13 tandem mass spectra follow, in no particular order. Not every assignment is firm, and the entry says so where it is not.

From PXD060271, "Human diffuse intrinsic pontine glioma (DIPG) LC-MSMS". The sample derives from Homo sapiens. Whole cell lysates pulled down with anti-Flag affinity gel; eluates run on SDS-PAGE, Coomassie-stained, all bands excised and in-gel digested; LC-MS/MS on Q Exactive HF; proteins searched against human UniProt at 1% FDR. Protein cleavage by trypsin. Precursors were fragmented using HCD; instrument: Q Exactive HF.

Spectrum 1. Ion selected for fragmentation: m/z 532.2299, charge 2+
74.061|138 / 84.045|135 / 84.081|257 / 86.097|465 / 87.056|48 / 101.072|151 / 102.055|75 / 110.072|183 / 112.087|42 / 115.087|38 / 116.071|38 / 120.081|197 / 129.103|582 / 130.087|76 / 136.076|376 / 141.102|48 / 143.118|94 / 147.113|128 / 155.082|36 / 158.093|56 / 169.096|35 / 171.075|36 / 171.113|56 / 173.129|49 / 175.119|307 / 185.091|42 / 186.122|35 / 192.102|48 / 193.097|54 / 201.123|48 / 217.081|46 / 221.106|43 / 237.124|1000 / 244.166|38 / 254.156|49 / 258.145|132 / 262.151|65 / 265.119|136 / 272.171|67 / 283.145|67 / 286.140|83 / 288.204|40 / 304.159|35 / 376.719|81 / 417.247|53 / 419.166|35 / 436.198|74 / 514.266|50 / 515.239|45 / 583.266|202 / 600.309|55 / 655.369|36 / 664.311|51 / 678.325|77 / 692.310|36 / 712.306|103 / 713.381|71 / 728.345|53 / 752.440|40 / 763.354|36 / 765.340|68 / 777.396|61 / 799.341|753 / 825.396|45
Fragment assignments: 175.119 = y1+ +R, 262.151 = y2+ +S, 436.198 = y3+ +C[+71.0371], 583.266 = y4+ +F, 712.306 = y5+ +E, 799.341 = y6+ +S, 265.119 = b2+ +TY, 158.093 = y1-NH3+, 74.061 = a1+, 237.124 = a2+, 217.081 = internal SE, 84.045 = imm(E-H2O), 102.055 = imm(E), 112.087 = imm(R-NH3), 120.081 = imm(F), 136.076 = imm(Y)
Call: TYSEFC[+71.0371]SR
Confidence: strong, 90%
Competing matches: nothing close
PTMs: propionamide on C6; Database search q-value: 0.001; Protein match: Rho guanine nucleotide exchange factor 2 (ARHGEF2, Q92974); Protein positions: 337-344; Taxon: Homo sapiens

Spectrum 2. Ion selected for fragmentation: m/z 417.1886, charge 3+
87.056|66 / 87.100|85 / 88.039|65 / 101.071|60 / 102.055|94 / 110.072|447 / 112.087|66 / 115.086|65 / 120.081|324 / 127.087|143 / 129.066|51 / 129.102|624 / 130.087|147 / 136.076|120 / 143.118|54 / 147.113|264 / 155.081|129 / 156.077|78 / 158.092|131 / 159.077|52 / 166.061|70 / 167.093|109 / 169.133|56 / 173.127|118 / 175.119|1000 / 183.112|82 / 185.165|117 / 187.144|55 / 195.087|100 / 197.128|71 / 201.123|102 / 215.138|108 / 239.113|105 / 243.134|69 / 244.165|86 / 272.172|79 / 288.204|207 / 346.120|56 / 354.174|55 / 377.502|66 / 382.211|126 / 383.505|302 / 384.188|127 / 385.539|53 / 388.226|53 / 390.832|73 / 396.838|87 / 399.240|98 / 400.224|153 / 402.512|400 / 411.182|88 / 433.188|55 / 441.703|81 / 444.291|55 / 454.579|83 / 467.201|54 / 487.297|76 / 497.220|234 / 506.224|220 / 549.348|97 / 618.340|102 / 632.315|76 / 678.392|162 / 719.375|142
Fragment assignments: 175.119 = y1+ +R, 288.204 = y2+ +I, 487.297 = y4+ +AQ, 384.188 = y6++ +IE[+37.9469], 441.703 = y7++ +D, 506.224 = y8++ +E, 383.505 = y9+++ +H, 239.113 = b2+ +TH, 158.092 = y1-NH3+, 399.240 = y3-NH3+, 433.188 = y7-NH3++, 497.220 = y8-H2O++, 411.182 = p-H2O+++, 88.039 = imm(D), 101.071 = imm(Q), 102.055 = imm(E), 110.072 = imm(H), 112.087 = imm(R-NH3)
Call: THEDIEAQIR + a calcium ion in place of two protons (+37.947 Da) (site open)
Confidence: strong, 90%
Competing matches: nothing close
Protein match: Splicing factor 3B subunit 1 (SF3B1, O75533); Protein positions: 7-16; Taxon: Homo sapiens

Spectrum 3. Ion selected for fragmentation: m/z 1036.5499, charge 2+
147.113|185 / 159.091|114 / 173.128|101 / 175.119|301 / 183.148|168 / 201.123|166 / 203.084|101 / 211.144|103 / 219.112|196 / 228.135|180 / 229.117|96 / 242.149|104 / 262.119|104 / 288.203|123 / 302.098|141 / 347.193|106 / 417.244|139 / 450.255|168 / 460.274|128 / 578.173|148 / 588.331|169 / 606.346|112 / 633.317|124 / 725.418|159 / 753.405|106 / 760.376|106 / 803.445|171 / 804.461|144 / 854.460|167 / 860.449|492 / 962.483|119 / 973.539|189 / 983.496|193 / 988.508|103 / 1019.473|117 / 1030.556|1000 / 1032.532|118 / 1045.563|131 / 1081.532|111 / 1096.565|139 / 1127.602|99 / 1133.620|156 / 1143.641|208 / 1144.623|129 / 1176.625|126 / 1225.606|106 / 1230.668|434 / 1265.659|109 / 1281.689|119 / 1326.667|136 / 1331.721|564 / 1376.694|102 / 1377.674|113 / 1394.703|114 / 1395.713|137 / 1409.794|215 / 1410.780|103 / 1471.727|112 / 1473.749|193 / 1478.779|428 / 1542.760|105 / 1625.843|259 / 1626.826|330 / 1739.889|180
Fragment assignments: 175.119 = y1+ +R, 288.203 = y2+ +L, 417.244 = y3+ +E, 633.317 = y5+ +TD, 860.449 = y8+ +GGL, 973.539 = y9+ +L, 1030.556 = y10+ +G, 1143.641 = y11+ +I, 1230.668 = y12+ +S, 1331.721 = y13+ +T, 1478.779 = y14+ +F, 1625.843 = y15+ +F, 1739.889 = y16+ +N, 219.112 = b2+ +FA, 1081.532 = b10-NH3+, 173.128 = internal SI-CO, 201.123 = internal SI, 228.135 = internal IN, 262.119 = internal NF
Call: FAINFFTSIGLGGLTDELR at M+1
Confidence: very strong, 99%
Competing matches: nothing close
PTMs: none; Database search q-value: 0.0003; Protein match: Pre-mRNA-splicing factor CWC22 homolog (CWC22, Q9HCG8); Protein positions: 626-644; Taxon: Homo sapiens

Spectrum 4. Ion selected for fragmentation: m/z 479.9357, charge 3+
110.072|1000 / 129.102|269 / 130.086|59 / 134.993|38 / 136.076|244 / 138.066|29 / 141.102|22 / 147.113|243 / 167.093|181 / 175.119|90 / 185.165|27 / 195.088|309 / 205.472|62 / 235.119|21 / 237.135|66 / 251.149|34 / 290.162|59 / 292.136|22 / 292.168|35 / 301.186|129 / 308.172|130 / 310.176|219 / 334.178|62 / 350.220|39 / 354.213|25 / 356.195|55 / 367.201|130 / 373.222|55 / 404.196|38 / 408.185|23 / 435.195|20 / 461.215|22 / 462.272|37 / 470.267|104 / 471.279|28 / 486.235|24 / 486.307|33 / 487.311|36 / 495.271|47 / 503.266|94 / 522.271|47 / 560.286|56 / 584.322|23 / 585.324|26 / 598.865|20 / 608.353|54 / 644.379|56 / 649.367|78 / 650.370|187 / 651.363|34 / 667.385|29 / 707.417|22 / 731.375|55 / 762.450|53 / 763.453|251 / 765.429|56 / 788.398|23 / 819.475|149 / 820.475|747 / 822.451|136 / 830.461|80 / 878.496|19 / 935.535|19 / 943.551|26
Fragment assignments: 147.113 = y1+ +K, 301.186 = y3+ +PG, 495.271 = y4+ +H[+57.0215], 608.353 = y5+ +L, 707.417 = y6+ +V, 354.213 = y6++, 822.451 = y7+ +D, 935.535 = y8+ +I, 404.196 = b3+ +KQM[+15.9949], 503.266 = b4+ +V, 731.375 = b6+ +ID, 830.461 = b7+ +V, 129.102 = y1-H2O+, 130.086 = y1-NH3+, 486.235 = b4-NH3+, 522.271 = internal DVLH[+57.0215], 110.072 = imm(H)
Call: KQM[+15.9949]VIDVLH[+57.0215]PGK
Confidence: strong, 90%
Competing matches: nothing close
PTMs: oxidation on M3 and carbamidomethylation on H9; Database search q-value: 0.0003; Protein match: Small ribosomal subunit protein eS24 (RPS24, P62847); Protein positions: 21-32; Taxon: Homo sapiens

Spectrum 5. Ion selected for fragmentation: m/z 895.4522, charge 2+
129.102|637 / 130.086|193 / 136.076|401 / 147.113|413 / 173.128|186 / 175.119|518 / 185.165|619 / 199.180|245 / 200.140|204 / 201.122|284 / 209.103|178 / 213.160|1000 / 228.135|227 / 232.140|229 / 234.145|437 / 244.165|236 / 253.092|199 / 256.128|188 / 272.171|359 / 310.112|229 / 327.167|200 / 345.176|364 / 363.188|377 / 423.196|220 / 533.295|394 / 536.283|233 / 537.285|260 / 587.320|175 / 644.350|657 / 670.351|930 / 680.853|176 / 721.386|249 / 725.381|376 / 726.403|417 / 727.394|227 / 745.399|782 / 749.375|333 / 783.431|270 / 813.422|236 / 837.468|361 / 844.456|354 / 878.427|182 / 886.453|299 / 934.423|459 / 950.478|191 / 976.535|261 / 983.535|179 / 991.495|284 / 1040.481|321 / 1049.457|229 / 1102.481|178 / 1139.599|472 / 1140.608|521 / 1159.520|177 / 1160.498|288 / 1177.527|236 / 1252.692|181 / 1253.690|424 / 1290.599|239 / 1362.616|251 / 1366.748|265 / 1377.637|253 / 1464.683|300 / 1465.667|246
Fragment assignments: 147.113 = y1+ +K, 234.145 = y2+ +S, 363.188 = y3+ +E, 533.295 = y5+ +GI, 670.351 = y6+ +H, 783.431 = y7+ +L, 934.423 = y8+ +C[+47.9847], 1049.457 = y9+ +D, 1177.527 = y10+ +Q, 1290.599 = y11+ +L, 1377.637 = y12+ +S, 1464.683 = y13+ +S, 213.160 = b2+ +VL, 129.102 = y1-H2O+, 130.086 = y1-NH3+, 345.176 = y3-H2O+, 1159.520 = y10-H2O+, 1160.498 = y10-NH3+, 185.165 = a2+, 886.453 = p-H2O++
Call: VLISSLQDC[+47.9847]LHGIESK
Confidence: strong, 90%
Competing matches: nothing close
PTMs: trioxidation on C9; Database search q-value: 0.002; Protein match: Cleavage and polyadenylation specificity factor subunit 6 (CPSF6, Q16630); Protein positions: 468-483; Taxon: Homo sapiens

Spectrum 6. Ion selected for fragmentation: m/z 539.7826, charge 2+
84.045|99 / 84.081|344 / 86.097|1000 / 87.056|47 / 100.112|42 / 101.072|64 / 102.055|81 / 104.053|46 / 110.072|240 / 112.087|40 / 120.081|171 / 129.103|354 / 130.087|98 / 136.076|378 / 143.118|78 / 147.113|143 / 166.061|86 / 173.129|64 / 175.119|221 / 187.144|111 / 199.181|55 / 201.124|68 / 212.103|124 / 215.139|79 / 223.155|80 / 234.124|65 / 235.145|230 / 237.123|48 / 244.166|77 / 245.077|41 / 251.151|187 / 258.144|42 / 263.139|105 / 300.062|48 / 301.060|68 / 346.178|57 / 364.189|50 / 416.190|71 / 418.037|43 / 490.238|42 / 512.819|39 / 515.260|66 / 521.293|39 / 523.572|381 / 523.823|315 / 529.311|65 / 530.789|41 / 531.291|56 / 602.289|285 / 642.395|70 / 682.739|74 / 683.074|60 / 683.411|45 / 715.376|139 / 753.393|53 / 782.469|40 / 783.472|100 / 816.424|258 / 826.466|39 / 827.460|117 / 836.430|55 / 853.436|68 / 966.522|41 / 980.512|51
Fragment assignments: 175.119 = y1+ +R, 416.190 = y4+ +SGD[-18.0106], 515.260 = y5+ +V, 602.289 = y6+ +S, 715.376 = y7+ +L, 816.424 = y8+ +T, 263.139 = b2+ +VY, 364.189 = b3+ +T, 346.178 = b3-H2O+, 235.145 = a2+, 86.097 = imm(L/I), 112.087 = imm(R-NH3), 136.076 = imm(Y)
Call: VYTLSVSGD[-18.0106]R
Confidence: weak, 60%
Competing matches: VYTLSVS[-18.0106]GDR, very weak, 30%
The peaks do not settle the modification site.
Protein match: Mitotic checkpoint protein BUB3 (BUB3, O43684); Protein positions: 140-149; Taxon: Homo sapiens

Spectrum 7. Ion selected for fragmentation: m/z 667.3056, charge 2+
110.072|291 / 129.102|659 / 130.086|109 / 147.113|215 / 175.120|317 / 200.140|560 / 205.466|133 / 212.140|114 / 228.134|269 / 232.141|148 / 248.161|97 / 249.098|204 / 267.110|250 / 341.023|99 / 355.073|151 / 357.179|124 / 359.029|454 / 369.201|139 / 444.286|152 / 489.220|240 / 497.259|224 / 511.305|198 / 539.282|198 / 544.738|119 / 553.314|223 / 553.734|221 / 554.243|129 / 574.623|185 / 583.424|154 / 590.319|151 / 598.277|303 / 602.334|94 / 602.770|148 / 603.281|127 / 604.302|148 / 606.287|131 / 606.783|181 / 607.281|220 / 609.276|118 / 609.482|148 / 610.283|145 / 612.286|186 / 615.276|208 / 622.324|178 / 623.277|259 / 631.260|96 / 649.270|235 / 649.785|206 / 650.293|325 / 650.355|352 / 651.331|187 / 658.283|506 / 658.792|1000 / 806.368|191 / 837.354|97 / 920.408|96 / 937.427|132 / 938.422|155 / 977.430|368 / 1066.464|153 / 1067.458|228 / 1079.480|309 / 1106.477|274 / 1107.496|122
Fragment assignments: 175.120 = y1+ +R, 232.141 = y2+ +G, 369.201 = y3+ +H, 497.259 = y4+ +Q, 612.286 = y5+ +D, 806.368 = y6+ +H[+57.0215], 920.408 = y7+ +N, 977.430 = y8+ +G, 489.220 = y8++, 1106.477 = y9+ +E, 610.283 = y10++ +L, 228.134 = b2+ +NL, 357.179 = b3+ +E, 837.354 = b7+, 544.738 = y9-H2O++, 200.140 = a2+, 658.792 = p-NH3++, 110.072 = imm(H)
Call: NLEGNH[+57.0215]DQHGR
Confidence: moderate, 75%
Competing matches: nothing close

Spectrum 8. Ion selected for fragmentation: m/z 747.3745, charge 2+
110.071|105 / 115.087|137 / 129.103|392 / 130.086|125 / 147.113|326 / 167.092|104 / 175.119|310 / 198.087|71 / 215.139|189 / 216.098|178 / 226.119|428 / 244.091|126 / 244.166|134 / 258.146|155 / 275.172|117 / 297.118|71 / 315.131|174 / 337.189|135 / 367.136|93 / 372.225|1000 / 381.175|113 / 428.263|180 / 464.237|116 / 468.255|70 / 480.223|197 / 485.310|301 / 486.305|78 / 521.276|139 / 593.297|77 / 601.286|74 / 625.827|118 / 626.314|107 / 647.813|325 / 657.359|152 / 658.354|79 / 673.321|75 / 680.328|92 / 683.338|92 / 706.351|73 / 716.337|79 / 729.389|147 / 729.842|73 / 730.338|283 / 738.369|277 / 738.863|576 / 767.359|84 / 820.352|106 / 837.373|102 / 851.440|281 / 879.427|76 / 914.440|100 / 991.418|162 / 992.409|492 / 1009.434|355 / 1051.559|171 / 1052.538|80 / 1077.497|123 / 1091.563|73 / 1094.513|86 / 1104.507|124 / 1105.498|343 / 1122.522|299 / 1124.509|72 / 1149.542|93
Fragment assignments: 147.113 = y1+ +K, 275.172 = y2+ +Q, 372.225 = y3+ +P, 485.310 = y4+ +I, 657.359 = y6+ +GD, 851.440 = y7+ +H[+57.0215], 1051.559 = y9+ +SL, 625.827 = y11++ +AQ, 683.338 = y12++ +D, 244.091 = b2+ +QD, 315.131 = b3+ +A, 1009.434 = b9+, 1122.522 = b10+ +I, 129.103 = y1-H2O+, 130.086 = y1-NH3+, 258.146 = y2-NH3+, 297.118 = b3-H2O+, 820.352 = b7-NH3+, 991.418 = b9-H2O+, 992.409 = b9-NH3+, 1104.507 = b10-H2O+, 1105.498 = b10-NH3+, 601.286 = b11-H2O++, 216.098 = a2+, 738.369 = p-H2O++, 738.863 = p-NH3++, 226.119 = internal PQ, 367.136 = internal H[+57.0215]GD, 480.223 = internal LH[+57.0215]GD, 110.071 = imm(H)
Call: QDAQSLH[+57.0215]GDIPQK
Confidence: moderate, 75%
Competing matches: nothing close

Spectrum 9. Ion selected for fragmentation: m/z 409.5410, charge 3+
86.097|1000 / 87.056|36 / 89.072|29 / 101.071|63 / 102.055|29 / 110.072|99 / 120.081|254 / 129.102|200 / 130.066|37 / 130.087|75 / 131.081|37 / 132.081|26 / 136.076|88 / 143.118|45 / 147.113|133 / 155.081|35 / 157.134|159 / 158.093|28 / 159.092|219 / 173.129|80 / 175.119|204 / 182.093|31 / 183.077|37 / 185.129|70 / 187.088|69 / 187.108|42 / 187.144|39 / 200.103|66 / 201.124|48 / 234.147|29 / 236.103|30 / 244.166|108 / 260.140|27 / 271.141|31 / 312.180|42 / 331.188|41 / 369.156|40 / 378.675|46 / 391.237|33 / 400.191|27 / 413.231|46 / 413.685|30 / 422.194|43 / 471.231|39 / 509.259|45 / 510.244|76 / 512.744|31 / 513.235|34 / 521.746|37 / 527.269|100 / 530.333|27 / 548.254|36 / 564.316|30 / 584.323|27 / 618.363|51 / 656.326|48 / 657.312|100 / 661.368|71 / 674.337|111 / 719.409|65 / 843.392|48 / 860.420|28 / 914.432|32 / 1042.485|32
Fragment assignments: no ion series assigned
Call: unassigned

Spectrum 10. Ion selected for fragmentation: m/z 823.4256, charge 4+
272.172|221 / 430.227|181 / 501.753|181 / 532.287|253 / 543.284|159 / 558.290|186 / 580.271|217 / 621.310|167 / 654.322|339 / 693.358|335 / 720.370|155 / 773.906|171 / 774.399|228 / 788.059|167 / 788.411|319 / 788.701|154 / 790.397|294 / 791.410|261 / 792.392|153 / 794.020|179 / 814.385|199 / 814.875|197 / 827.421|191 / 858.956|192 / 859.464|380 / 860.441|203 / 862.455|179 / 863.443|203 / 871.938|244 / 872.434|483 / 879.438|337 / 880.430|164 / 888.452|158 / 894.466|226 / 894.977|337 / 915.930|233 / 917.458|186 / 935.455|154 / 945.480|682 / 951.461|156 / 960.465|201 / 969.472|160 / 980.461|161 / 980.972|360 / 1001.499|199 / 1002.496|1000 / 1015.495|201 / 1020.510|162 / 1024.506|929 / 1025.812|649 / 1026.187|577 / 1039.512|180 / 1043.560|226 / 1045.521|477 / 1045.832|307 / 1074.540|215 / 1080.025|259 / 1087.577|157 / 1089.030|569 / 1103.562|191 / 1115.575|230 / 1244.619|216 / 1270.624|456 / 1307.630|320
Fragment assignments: 580.271 = y4+, 693.358 = y5+ +L, 879.438 = y6+ +W, 1270.624 = y9+ +PFF, 872.434 = y14++, 773.906 = b14++, 858.956 = b16++ +LG, 894.466 = b17++ +A, 791.410 = b7-H2O+, 859.464 = b16++ isotope
Call: LLNHIM[+15.9949]AVTTHALDLGAMTPFFWLFEER at M+1
Confidence: strong, 85%
Competing matches: nothing close
PTMs: oxidation on M6; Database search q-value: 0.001; Protein match: NADH dehydrogenase [ubiquinone] iron-sulfur protein 2, mitochondrial (NDUFS2, O75306); Protein positions: 180-207; Taxon: Homo sapiens

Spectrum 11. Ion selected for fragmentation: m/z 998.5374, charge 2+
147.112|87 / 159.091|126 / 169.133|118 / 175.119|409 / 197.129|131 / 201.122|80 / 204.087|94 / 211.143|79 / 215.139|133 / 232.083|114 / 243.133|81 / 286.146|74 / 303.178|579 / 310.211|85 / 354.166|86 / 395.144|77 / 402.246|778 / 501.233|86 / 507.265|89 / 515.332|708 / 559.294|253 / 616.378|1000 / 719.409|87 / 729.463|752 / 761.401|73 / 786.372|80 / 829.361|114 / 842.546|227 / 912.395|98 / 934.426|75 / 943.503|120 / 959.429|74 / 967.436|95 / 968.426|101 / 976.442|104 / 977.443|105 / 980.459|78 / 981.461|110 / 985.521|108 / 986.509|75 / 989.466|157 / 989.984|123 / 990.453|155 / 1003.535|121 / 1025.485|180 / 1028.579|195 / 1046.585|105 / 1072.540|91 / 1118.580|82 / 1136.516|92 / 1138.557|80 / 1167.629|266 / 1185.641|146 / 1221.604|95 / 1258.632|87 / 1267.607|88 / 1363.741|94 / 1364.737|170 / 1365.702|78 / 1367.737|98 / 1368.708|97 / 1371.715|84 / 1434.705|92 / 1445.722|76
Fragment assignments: 175.119 = y1+ +R, 303.178 = y2+ +Q, 402.246 = y3+ +V, 515.332 = y4+ +L, 616.378 = y5+ +T, 729.463 = y6+ +L, 842.546 = y7+ +L, 243.133 = b2+ +EL, 1003.535 = b8+, 1267.607 = b10+ +C[+47.9847]L, 985.521 = b8-H2O+, 986.509 = b8-NH3+, 1136.516 = b9-H2O+, 215.139 = a2+, 169.133 = internal PV-CO, 197.129 = internal PV, 211.143 = internal LP, 310.211 = internal LPV, 159.091 = imm(W)
Call: ELPVLWHQC[+47.9847]LLTLVQR
Confidence: strong, 90%
Competing matches: nothing close
PTMs: trioxidation on C9; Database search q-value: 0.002; Protein match: Bystin (BYSL, Q13895); Protein positions: 373-388; Taxon: Homo sapiens

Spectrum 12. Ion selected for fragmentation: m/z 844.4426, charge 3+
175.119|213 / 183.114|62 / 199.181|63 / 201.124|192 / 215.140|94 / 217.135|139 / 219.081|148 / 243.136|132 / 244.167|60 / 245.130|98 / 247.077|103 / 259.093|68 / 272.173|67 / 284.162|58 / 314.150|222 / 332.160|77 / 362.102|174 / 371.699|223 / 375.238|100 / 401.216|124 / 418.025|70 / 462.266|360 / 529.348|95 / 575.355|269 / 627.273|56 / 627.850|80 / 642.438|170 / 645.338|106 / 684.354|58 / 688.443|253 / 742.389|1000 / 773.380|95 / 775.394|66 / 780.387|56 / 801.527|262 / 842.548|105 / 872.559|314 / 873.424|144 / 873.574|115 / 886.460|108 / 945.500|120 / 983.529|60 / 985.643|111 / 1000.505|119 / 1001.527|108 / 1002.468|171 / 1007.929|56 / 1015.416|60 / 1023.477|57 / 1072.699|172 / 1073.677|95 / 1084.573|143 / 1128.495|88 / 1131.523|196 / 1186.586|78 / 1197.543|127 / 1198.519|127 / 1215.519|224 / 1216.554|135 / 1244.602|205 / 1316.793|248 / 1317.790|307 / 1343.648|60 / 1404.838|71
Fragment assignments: 175.119 = y1+ +R, 375.238 = y3+ +VT, 462.266 = y4+ +S, 575.355 = y5+ +L, 688.443 = y6+ +L, 801.527 = y7+ +L, 872.559 = y8+ +A, 985.643 = y9+ +I, 1316.793 = y12+ +PFS, 1015.416 = b10+, 1128.495 = b11+ +L, 1215.519 = b12+ +S, 1198.519 = b12-NH3+, 314.150 = internal SPF-H2O, 332.160 = internal SPF, 1317.790 = y12+ isotope
Call: VGQQGDSNNN[+0.9840]LSPFSIALLLSVTR
Confidence: very weak, 30%
Competing matches: VGQQGDSN[+0.9840]NNLSPFSIALLLSVTR, very weak, 25%; VGQQGDSNN[+0.9840]NLSPFSIALLLSVTR, very weak, 25%; VGQQ[+0.9840]GDSNNNLSPFSIALLLSVTR, very weak, 5%
The peaks do not settle the modification site.
Protein match: Fanconi anemia group I protein (FANCI, Q9NVI1); Protein positions: 295-318; Taxon: Homo sapiens

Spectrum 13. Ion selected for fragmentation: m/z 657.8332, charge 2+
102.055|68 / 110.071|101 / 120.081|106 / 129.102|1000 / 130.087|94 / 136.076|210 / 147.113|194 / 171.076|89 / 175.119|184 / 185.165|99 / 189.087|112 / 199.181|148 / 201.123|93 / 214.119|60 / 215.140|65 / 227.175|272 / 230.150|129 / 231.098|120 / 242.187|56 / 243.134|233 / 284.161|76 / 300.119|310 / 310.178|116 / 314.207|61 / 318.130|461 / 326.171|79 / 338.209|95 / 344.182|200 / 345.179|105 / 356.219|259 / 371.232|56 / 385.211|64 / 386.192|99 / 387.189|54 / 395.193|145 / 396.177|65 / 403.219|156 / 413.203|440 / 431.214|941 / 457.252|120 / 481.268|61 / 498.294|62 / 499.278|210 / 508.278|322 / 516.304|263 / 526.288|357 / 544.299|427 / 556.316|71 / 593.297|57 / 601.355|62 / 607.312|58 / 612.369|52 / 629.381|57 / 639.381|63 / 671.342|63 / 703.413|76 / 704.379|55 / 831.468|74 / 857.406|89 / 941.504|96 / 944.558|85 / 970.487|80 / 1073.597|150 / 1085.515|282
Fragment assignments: 147.113 = y1+ +K, 310.178 = y2+ +Y, 457.252 = y3+ +F, 556.316 = y4+ +V, 671.342 = y5+ +D, 857.406 = y6+ +E[+57.0215], 970.487 = y7+ +I, 1085.515 = y8+ +D, 607.312 = y9++ +K, 230.150 = b2+ +TK, 345.179 = b3+ +D, 129.102 = y1-H2O+, 130.087 = y1-NH3+, 120.081 = imm(F), 136.076 = imm(Y)
Call: TKDIE[+57.0215]DVFYK
Confidence: moderate, 70%
Competing matches: nothing close